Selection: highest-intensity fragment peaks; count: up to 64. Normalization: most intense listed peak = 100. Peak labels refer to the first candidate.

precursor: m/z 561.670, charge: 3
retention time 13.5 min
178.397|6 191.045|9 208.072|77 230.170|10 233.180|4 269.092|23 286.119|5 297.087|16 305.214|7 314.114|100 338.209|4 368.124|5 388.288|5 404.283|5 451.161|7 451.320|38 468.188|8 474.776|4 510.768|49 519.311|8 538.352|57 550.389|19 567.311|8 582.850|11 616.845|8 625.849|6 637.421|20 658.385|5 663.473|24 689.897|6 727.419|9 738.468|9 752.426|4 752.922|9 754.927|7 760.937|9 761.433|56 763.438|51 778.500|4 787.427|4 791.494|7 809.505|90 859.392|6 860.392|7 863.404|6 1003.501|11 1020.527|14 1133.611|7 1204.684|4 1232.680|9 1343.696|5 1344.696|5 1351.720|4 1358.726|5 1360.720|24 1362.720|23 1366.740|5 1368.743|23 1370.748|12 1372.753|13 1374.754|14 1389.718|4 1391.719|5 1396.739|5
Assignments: y1 +K[TMTpro] = 451.320, y2 +V = 550.389, y3 +I = 663.473, y4 +D = 778.500, y7++ +RET = 582.850, b1 +[TMTpro]-V = 404.283, b2 +D = 519.311, b3++ +R = 338.209, b6 +ETD = 1020.527, b6++ = 510.768, b7 +I = 1133.611, b7++ = 567.311, b8 +V = 1232.680, b8++ = 616.845, b3-NH3 = 658.385, b4-NH3 = 787.427, b6-NH3 = 1003.501, a8 = 1204.684, tag ion = 305.214
Candidate peptides:
  [TMTpro]-VDRETDIVK[TMTpro], 99%
PTMs: a TMTpro tag on the N-terminus and a TMTpro tag on K9
Molecular formula: C61[13C]14H129N15[15N]4O23
Calculated monoisotopic mass: 1681.9860 Da
Bond coverage: 7 of 8
Order not fixed by the main ion series: E4-T5

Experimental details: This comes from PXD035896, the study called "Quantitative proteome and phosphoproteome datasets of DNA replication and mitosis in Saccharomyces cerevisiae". Sample: Saccharomyces cerevisiae. Conditions of this sample: strain: W303; material: cells; genotype: wild type; medium: YEPD (yeast extract, peptone, glucose); method: TMT isobaric labelling. The peptides come from proteins digested with trypsin. Fragmentation was carried out by HCD.